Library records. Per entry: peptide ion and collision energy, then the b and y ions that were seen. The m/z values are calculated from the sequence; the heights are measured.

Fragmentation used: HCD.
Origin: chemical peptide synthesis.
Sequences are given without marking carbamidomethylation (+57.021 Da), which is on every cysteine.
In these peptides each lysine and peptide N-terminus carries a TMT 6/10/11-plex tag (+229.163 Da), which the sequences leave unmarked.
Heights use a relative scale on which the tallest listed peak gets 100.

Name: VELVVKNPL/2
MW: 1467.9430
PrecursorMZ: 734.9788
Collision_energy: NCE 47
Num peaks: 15
132.102 2 y1
229.155 9 y2
329.239 57 b1
343.198 2 y3
458.281 100 b2
563.884 7 b6++
571.365 97 b3
620.905 4 b7++
669.431 4 b8++
670.434 64 b4
700.456 7 y4
769.502 18 b5
799.524 5 y5
898.592 2 y6
1011.676 2 y7

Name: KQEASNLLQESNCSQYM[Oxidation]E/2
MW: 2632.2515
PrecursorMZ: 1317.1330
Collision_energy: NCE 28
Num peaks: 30
295.096 14 y2
458.159 28 y3
586.218 11 y4
587.428 20 b1
673.250 13 y5
715.487 9 b2
735.938 10 b9++
800.459 22 b10++
833.280 17 y6
843.975 6 b11++
844.529 23 b3
900.996 11 b12++
915.566 17 b4
947.323 13 y7
981.012 26 b13++
1002.598 12 b5
1024.528 17 b14++
1034.355 19 y8
1088.557 100 b15++
1116.641 18 b6
1163.398 9 y9
1170.089 92 b16++
1229.725 36 b7
1243.606 56 b17++
1291.457 19 y10
1342.809 48 b8
1404.541 5 y11
1470.868 31 b9
1599.911 21 b10
1686.943 5 b11

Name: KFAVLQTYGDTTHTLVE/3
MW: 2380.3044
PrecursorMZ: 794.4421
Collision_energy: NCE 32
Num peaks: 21
148.060 12 y1
247.129 22 y2
294.218 10 b1++
367.752 10 b2++
403.270 68 b3++
452.805 90 b4++
509.347 76 b5++
573.376 93 b6++
587.428 10 b1
598.320 10 y5
623.900 85 b7++
705.431 27 b8++
733.942 17 b9++
791.456 100 b10++
805.534 7 b3
841.980 37 b11++
892.503 61 b12++
904.602 12 b4
961.033 5 b13++
972.463 5 y9
1017.686 12 b5

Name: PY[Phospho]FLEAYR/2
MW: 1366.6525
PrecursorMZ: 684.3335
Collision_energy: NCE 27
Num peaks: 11
175.119 89 y1
338.182 23 y2
409.219 100 y3
538.262 15 y4
570.253 10 b2
651.346 9 y5
717.321 16 b3
830.405 19 b4
959.448 59 b5
1030.485 33 b6
1193.548 26 b7

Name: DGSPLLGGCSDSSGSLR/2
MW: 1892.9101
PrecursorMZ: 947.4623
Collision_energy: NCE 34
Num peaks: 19
175.119 26 y1
345.197 60 b1
402.219 17 b2
489.251 74 b3
519.289 9 y5
606.321 100 y6
699.387 47 b5
703.341 10 y14++
812.472 46 b6
869.493 15 b7
1025.432 12 y10
1082.453 56 y11
1086.545 8 b9
1173.577 6 b10
1195.537 32 y12
1288.604 34 b11
1405.674 49 y14
1492.706 8 y15
1549.728 31 y16

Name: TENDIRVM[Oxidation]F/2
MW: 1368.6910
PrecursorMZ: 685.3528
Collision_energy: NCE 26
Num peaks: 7
313.122 2 y2
460.260 2 b2
479.761 2 b6++
602.813 5 b8++
681.375 64 y5
689.330 100 b4
802.414 2 b5

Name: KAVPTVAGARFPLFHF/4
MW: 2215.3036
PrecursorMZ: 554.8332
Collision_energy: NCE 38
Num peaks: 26
166.086 9 y1
294.218 7 b1++
303.145 47 y2
329.736 35 b2++
379.270 100 b3++
427.797 2 b4++
450.214 4 y3
470.638 20 b10+++
478.321 28 b5++
519.661 16 b11+++
527.855 16 b6++
552.012 15 b12+++
563.373 11 b7++
587.428 3 b1
589.706 75 b13+++
591.884 8 b8++
627.403 4 b9++
638.729 66 b14+++
658.465 7 b2
660.350 2 y5
705.453 3 b10++
757.534 11 b3
778.987 3 b11++
884.056 28 b13++
957.590 3 b14++
1162.616 2 y10

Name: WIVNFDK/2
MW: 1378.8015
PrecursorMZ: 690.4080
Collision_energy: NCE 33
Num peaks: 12
376.276 100 y1
416.250 78 b1
491.303 17 y2
529.334 59 b2
628.402 34 b3
638.371 21 y3
742.445 17 b4
752.414 46 y4
851.482 54 y5
889.513 7 b5
964.567 40 y6
1004.540 37 b6

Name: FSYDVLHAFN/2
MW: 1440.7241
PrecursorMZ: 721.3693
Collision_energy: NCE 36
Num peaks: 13
133.061 1 y1
280.129 1 y2
377.239 8 b1
464.271 6 b2
488.225 11 y4
546.290 49 b7++
581.808 18 b8++
601.309 1 y5
627.334 5 b3
655.343 2 b9++
742.361 93 b4
841.429 86 b5
954.513 100 b6

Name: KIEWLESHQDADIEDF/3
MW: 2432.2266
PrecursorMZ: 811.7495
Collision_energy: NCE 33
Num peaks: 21
166.086 36 y1
281.113 23 y2
294.218 9 b1++
350.760 9 b2++
415.281 32 b3++
508.321 23 b4++
564.863 27 b5++
587.428 9 b1
629.384 100 b6++
672.900 91 b7++
741.429 45 b8++
805.459 14 b9++
829.555 9 b3
862.972 27 b10++
898.491 9 b11++
956.004 55 b12++
1015.634 5 b4
1128.718 5 b5
1134.581 5 b15++
1257.761 9 b6
1344.793 5 b7

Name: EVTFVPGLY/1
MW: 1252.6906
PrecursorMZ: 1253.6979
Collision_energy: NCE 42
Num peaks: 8
182.081 2 y1
295.165 2 y2
359.213 80 b1
449.239 3 y4
458.281 68 b2
559.329 100 b3
706.397 29 b4
805.466 3 b5